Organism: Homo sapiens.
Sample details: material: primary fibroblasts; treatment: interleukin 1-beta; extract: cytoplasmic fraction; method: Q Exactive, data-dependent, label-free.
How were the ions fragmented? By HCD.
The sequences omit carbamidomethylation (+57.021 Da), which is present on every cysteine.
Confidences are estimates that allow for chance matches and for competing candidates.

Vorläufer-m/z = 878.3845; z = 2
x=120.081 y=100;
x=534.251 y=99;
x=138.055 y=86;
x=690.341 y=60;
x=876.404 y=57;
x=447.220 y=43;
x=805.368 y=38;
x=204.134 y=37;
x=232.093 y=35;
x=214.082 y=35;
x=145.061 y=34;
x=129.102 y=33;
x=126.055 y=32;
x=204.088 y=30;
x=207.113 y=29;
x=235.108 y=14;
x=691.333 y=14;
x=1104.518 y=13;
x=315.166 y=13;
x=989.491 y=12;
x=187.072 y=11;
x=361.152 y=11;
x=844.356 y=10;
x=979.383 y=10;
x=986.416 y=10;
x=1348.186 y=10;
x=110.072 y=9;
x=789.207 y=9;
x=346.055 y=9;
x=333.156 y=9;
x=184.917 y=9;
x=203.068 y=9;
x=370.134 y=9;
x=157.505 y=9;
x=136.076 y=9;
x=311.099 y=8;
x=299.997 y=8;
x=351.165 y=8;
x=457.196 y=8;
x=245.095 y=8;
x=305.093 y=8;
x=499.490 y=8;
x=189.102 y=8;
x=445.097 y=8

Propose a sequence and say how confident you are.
{"SGSFSDADLADGVSGGEGK": "99%"}

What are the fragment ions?
  204.134 y2
  447.220 y5
  534.251 y6
  690.341 y8
  805.368 y9
  876.404 y10
  989.491 y11
  1104.518 y12
  145.061 b2
  232.093 b3
  129.102 y1-H2O
  315.166 y3-H2O
  214.082 b3-H2O
  361.152 b4-H2O
  187.072 internal DA
  203.068 internal SD
  207.113 internal SF-CO
  235.108 internal SF
  120.081 imm. F

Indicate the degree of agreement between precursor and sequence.
Referenced to the computed m/z of 878.3870, the error is -2.9 ppm.

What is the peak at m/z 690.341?
It is y8 at m/z 690.341: the last 8 residues (GVSGGEGK), charge 1+.

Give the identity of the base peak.
At m/z 120.081 the ion is imm. F, which denotes the immonium ion of phenylalanine.